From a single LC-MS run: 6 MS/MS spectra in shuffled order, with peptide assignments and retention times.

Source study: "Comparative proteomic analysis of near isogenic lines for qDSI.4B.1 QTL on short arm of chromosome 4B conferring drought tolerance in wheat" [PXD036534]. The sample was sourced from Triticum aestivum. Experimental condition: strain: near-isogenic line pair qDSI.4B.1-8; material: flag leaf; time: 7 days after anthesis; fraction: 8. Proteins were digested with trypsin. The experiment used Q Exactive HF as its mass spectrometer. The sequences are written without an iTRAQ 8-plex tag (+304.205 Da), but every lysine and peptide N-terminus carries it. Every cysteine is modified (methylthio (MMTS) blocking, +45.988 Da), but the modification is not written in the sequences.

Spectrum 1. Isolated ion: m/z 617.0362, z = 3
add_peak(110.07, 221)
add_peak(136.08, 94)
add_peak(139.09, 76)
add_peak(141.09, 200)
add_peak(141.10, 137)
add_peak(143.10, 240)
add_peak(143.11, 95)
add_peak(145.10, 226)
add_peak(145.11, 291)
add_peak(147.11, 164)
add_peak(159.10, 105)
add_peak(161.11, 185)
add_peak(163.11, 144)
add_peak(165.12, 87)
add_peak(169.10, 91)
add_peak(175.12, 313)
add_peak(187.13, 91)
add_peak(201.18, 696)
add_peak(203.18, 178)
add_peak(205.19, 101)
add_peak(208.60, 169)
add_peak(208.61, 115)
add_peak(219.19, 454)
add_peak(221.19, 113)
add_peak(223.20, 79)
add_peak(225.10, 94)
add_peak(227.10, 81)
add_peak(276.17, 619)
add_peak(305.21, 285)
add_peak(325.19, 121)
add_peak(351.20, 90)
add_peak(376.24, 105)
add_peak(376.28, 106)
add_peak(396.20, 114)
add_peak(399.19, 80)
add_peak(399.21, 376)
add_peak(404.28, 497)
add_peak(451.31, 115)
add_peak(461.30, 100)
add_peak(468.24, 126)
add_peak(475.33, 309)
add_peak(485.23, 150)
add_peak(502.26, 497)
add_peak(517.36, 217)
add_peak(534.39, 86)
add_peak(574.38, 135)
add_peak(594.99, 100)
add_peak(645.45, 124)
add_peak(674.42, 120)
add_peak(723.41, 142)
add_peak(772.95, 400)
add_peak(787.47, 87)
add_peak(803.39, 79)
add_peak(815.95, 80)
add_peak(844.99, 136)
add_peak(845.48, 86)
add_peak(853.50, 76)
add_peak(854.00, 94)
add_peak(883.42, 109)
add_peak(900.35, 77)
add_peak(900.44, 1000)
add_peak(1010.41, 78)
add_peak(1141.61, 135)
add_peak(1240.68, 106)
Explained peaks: y1 175.12; y2 276.17; y4 502.26; y7 803.39; y8 900.44; y10^2+ 723.41; b1 404.28; b2 517.36; b3^2+ 475.33; b5^2+ 574.38; b7^2+ 674.42; b9^2+ 787.47; y4-NH3 485.23; y8-NH3 883.42; a1 376.28; int(PTAE) 399.19; intact tag 305.21
Best match: VLKPTAEPETR - 0.99
Elution time: 26.4 minutes

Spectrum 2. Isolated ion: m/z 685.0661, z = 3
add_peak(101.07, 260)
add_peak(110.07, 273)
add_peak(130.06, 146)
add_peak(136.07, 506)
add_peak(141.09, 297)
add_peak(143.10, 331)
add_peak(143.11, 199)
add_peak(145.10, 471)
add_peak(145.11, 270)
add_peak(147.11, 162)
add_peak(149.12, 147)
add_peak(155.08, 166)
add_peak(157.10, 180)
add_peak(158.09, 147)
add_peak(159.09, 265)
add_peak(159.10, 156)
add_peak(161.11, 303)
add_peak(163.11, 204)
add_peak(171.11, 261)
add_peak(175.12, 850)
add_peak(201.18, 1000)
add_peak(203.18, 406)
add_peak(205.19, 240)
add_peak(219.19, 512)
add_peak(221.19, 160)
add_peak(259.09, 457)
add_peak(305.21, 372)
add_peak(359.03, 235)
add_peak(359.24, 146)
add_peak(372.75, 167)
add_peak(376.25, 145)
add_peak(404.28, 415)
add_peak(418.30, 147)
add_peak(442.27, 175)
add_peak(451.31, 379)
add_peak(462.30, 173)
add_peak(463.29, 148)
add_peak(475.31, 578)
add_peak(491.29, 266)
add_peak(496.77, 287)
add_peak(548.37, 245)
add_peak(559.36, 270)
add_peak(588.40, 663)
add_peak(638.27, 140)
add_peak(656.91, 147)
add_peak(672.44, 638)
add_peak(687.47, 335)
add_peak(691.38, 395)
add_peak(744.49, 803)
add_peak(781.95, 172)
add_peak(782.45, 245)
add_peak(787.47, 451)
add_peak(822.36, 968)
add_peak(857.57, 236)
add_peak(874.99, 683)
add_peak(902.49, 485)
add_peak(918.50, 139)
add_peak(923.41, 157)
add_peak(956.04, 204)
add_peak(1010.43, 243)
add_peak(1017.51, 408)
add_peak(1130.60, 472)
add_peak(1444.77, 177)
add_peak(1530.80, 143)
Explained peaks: y1 175.12; y3 359.24; y5 559.36; y6 672.44; y7 787.47; y8 902.49; y9 1017.51; y10 1130.60; b1 491.29; b2^2+ 462.30; b6^2+ 691.38; y1-NH3 158.09; a1 463.29; imm(W) 159.09; intact tag 305.21
Best match: WKLDDDISIIAR - 0.99
Apparently also in the isolation window: VALVGLGQSTPSTAAACR (3+, m/z 684.70): b2 475.31; b3 588.40; y6 638.27; b4 687.47; b5 744.49; y8 822.36; b6 857.57; y9 923.41; y10 1010.43
Elution time: 62.0 minutes

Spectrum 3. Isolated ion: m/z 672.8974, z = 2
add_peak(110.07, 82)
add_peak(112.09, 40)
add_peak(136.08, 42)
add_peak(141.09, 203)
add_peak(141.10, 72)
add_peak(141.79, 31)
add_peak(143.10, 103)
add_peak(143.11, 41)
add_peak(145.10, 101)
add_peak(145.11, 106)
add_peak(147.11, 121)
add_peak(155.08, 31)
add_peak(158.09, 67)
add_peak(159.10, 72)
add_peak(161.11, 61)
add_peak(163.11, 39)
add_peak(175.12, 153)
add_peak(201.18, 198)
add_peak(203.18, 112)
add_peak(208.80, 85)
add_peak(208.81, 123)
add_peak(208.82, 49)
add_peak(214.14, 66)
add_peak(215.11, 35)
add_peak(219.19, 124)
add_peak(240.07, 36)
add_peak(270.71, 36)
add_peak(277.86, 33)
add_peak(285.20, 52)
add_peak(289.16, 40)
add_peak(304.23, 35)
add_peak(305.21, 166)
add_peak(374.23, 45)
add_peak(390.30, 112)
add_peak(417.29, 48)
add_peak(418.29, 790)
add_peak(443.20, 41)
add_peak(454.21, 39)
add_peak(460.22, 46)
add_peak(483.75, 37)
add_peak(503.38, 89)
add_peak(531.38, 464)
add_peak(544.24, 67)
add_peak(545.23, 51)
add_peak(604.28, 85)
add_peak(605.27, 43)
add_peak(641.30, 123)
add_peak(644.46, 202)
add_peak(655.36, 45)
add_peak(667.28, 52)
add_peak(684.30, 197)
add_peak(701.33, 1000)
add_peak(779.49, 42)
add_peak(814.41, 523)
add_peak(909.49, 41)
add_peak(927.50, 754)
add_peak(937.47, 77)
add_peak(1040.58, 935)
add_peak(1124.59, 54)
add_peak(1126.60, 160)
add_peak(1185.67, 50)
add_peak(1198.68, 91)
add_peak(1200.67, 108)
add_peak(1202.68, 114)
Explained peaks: y1 175.12; y3 289.16; y6 460.22; y8 604.28; y9 701.33; y10 814.41; y11 927.50; b1 418.29; b2 531.38; b3 644.46; y1-NH3 158.09; y2-NH3 215.11; y6-NH3 443.20; y9-NH3 684.30; y11-H2O 909.49; a1 390.30; a2 503.38; int(PG) 155.08; imm(R-NH3) 112.09
Best match: LILPGSGGGGGR - 0.99
Elution time: 38.0 minutes

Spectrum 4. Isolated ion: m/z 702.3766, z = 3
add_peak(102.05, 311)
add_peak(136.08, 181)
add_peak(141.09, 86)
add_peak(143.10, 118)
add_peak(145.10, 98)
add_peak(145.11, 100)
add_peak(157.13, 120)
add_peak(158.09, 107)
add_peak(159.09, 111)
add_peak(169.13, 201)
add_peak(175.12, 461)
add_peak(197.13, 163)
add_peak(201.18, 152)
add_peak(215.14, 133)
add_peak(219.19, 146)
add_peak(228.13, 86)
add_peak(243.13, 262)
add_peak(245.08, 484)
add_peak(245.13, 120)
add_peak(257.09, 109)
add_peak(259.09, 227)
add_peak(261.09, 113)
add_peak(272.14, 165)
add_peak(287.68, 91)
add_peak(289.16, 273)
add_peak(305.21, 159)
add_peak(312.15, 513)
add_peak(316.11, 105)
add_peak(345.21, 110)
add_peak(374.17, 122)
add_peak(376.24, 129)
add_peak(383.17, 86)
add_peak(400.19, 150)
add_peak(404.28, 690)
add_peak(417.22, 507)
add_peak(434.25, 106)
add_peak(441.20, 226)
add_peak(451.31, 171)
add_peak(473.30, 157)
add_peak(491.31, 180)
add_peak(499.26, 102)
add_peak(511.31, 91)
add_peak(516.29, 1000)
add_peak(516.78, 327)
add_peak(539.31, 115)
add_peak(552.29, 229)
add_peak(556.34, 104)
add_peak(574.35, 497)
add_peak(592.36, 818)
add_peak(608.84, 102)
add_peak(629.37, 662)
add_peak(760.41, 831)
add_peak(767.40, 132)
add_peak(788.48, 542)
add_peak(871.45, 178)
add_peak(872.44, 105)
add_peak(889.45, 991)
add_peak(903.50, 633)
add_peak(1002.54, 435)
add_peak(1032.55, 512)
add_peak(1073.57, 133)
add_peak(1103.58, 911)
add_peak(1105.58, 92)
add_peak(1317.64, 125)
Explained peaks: y1 175.12; y2 289.16; y3 417.22; y4 516.29; y5 629.37; y6 760.41; y7 889.45; y8 1002.54; y9 1073.57; y11 1317.64; b1 404.28; b2 491.31; b3 592.36; b5 788.48; b6 903.50; b7 1032.55; b8 1103.58; y1-NH3 158.09; y2-NH3 272.14; y3-NH3 400.19; y4-NH3 499.26; y7-H2O 871.45; y7-NH3 872.44; b2-H2O 473.30; b3-H2O 574.35; int(PV-CO) 169.13; int(PV) 197.13; int(LE-CO) 215.14; int(VQ) 228.13; int(LE) 243.13; int(DE) 245.08; int(ML) 245.13; int(EM) 261.09; int(PVD) 312.15; int(DEA) 316.11; int(LEM) 374.17; int(PVDE) 441.20; imm(E) 102.05; intact tag 305.21
Best match: VSTPVDEALEMLVQNR - 0.99
Elution time: 75.3 minutes

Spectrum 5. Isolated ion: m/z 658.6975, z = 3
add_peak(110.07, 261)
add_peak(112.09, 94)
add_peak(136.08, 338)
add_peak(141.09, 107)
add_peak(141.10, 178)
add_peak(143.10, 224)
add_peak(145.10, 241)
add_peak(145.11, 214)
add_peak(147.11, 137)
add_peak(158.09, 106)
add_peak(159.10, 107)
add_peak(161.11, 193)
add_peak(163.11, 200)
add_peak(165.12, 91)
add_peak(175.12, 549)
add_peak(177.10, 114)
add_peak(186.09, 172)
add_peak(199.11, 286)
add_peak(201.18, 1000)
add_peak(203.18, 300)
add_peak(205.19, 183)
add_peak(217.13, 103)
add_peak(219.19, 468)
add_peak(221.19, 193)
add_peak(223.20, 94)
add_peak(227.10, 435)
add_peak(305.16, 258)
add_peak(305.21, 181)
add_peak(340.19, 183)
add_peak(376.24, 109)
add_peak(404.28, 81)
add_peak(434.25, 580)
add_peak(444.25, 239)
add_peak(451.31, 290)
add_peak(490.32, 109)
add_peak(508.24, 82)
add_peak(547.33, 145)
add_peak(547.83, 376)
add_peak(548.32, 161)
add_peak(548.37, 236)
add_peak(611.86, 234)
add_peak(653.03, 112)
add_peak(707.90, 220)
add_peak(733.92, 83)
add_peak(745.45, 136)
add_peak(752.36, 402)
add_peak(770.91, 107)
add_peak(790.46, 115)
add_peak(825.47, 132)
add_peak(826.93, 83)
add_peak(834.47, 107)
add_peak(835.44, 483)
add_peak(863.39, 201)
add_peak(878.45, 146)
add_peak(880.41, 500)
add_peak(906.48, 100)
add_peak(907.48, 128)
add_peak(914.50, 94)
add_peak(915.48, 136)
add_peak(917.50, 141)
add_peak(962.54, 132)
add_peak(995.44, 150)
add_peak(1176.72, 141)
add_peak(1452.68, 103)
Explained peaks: y1 175.12; y4 508.24; y6 752.36; y7 880.41; y8 995.44; y10^2+ 770.91; b1 434.25; b2 547.33; b3^2+ 490.32; b4^2+ 547.83; b5^2+ 611.86; b7^2+ 733.92; y1-NH3 158.09; y7-NH3 863.39; imm(R-NH3) 112.09; intact tag 305.21
Best match: EIKDQPFCLAR - 0.99
Elution time: 47.3 minutes

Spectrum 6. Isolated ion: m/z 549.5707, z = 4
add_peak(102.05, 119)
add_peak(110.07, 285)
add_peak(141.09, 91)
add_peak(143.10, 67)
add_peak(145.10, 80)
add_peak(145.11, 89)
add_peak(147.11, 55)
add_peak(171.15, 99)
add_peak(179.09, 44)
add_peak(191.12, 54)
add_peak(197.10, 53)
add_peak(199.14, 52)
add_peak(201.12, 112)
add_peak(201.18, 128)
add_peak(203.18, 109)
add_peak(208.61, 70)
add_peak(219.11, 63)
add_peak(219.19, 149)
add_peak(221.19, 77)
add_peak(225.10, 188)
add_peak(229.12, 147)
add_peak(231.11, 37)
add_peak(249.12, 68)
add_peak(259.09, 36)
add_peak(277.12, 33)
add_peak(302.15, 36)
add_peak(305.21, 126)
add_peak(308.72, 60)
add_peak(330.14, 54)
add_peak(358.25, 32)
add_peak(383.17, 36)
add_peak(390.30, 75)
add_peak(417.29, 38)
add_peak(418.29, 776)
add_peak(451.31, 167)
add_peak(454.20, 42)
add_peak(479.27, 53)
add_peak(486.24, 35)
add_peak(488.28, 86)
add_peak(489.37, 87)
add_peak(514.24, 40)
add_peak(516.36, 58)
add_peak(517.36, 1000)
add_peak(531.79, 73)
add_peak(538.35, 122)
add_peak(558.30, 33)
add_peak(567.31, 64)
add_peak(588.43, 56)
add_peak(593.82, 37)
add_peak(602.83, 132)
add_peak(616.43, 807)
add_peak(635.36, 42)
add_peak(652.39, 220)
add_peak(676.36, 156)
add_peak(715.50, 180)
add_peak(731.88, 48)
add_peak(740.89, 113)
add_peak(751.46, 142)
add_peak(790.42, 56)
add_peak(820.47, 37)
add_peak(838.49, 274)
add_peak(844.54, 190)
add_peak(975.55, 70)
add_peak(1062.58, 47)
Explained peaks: y1 451.31; y2 538.35; y3 652.39; y4 751.46; y5 838.49; y6 975.55; y6^2+ 488.28; y7 1062.58; y7^2+ 531.79; y8^2+ 567.31; y9^2+ 602.83; y10^2+ 676.36; y11^2+ 740.89; y12^2+ 790.42; b1 418.29; b2 517.36; b3 616.43; b4 715.50; b5 844.54; y3-NH3 635.36; y6-H2O^2+ 479.27; y8-H2O^2+ 558.30; y9-H2O^2+ 593.82; y11-H2O^2+ 731.88; a1 390.30; a2 489.37; a3 588.43; int(VV-CO) 171.15; int(FA-CO) 191.12; int(SH-CO) 197.10; int(VV) 199.14; int(VE-CO) 201.12; int(FA) 219.11; int(SH) 225.10; int(VE) 229.12; int(EF-CO) 249.12; int(EF) 277.12; int(ASHS) 383.17; imm(E) 102.05; imm(H) 110.07; intact tag 305.21
Best match: LVVVEFAASHSVNSK - 0.99
Elution time: 64.2 minutes